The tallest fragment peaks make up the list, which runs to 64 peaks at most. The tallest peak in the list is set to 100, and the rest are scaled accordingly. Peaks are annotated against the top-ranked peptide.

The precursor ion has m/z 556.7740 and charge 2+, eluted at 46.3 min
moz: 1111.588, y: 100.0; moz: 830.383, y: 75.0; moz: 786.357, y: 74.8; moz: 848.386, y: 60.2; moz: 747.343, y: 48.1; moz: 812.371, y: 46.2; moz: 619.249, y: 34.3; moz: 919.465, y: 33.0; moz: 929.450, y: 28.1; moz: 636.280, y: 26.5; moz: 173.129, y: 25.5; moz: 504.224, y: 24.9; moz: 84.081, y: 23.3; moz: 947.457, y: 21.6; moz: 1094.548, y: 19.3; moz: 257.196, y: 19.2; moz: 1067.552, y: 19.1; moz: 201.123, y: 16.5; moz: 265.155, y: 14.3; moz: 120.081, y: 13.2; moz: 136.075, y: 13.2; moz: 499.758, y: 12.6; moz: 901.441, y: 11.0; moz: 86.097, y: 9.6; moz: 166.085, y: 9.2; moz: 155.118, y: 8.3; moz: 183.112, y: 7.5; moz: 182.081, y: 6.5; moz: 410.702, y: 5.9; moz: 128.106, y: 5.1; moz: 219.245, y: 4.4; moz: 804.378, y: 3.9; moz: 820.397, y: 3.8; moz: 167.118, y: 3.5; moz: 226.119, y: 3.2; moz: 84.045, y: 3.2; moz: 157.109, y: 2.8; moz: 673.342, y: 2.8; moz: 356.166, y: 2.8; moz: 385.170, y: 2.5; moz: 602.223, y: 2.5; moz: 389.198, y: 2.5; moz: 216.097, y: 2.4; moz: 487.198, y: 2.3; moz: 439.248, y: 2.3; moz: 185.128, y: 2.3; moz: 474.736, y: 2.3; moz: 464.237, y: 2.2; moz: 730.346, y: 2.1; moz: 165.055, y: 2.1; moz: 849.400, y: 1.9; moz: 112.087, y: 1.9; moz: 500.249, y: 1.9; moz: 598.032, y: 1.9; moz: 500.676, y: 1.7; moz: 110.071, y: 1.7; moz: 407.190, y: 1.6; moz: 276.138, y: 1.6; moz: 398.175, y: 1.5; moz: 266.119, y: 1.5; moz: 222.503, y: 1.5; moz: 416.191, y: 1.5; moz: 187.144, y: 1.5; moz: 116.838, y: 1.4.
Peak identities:
| m/z | ion |
|---|---|
| 84.081 | imm(K-NH3) |
| 112.087 | imm(R-NH3) |
| 120.081 | imm(F) |
| 166.085 | y1+ |
| 265.155 | y2+ |
| 389.198 | b3+ |
| 416.191 | b7-NH3++ |
| 487.198 | b4-NH3+ |
| 504.224 | b4+ |
| 602.223 | b5-NH3+ |
| 619.249 | b5+ |
| 747.343 | b6+ |
| 820.397 | a7+ |
| 830.383 | b7-H2O+ |
| 848.386 | b7+ |
| 919.465 | a8+ |
| 929.450 | b8-H2O+ |
| 947.457 | b8+ |
Shortlist:
1. RTMDDKTVF: confident, 99%
Mods: none
Molecular formula: C47H77N13O16S
Calculated monoisotopic mass: 1111.5332 Da
Matched intensity: 45%
Cleavages seen: 6 of 8
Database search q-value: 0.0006
Order not shown by the fragments: R1-M3

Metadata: This one is from Homo sapiens. Conditions of this sample: extract: MHC class I immunoprecipitated peptides. Take into account that no protease digestion was applied to these peptides. MS/MS acquired on orbitrap.